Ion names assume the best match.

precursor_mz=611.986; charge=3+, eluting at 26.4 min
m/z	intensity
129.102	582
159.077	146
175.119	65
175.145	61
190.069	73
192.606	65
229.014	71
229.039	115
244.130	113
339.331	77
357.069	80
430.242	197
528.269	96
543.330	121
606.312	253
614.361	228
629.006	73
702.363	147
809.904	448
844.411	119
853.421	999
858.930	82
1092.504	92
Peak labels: 175.12: y1, 430.24: y4, 543.33: y5, 606.31: p-NH3³⁺, 614.36: y6, 702.36: y14²⁺, 809.90: y16²⁺, 844.41: y17-H2O²⁺, 853.42: y17²⁺
Ranking:
1. KSSQGSRSSSLDALGPTR | 90%
Modified residues: none
Elemental formula: C73H128N26O29
Matched intensity: 60%
Backbone bonds with an ion: 7 of 17
Protein: Uncharacterized protein C1orf198 (C1orf198, Q9H425)
Location: 166-183
Measured neutral mass: 1832.936 Da
Residues the ladder does not order: S3-Q4, G5-D12, G15-T17

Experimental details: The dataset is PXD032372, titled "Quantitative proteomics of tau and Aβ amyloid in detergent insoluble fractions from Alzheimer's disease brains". The analysed material came from Homo sapiens. Experimental condition: material: frontal cortex; clinical group: Alzheimer's disease. For digestion, Lys-N was used. Acquisition details: instrument Orbitrap Eclipse, fragmentation HCD.